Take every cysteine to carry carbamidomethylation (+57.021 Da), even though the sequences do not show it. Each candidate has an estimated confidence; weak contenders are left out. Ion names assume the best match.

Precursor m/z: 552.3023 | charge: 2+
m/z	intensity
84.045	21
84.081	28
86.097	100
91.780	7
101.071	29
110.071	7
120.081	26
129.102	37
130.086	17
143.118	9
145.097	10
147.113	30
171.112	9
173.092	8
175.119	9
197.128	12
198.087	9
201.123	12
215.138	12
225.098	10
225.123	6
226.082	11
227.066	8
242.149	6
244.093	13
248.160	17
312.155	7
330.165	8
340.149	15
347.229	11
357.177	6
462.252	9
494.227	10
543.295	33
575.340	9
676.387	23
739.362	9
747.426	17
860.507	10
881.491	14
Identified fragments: 84.045 is imm Q-NH3, 84.081 is imm K-NH3, 86.097 is imm L/I, 101.071 is a1, 129.102 is y1-H2O, 130.086 is y1-NH3, 145.097 is int. AT-CO, 147.113 is y1, 173.092 is int. AT, 197.128 is int. TL-H2O, 201.123 is int. VT, 215.138 is int. TL, 226.082 is b2-H2O, 227.066 is b2-NH3, 244.093 is b2, 248.160 is y2, 312.155 is int. TLD-H2O, 330.165 is int. TLD, 340.149 is b3-NH3, 347.229 is y3, 357.177 is b3, 462.252 is y4, 543.295 is precursor-H2O^2, 575.340 is y5, 676.387 is y6, 739.362 is b7-H2O, 747.426 is y7, 860.507 is y8
Candidate: QDLATLDVTK
Probability: 99%
Elemental formula: C47H82N12O18
Intensity explained: 81%
Backbone bonds with an ion: 8 of 9
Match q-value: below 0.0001

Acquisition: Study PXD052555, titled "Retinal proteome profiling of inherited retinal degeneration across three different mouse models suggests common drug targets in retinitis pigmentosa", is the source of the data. Source species: Mus musculus. Conditions of this sample: material: retina; genotype: wild type; health: healthy; time: postnatal day 38; setting: dark rearing to postnatal day 28, then cyclic light rearing for 9 days; sex: female. Enzymatic digestion was performed using trypsin. Acquisition details: instrument Q Exactive, fragmentation HCD.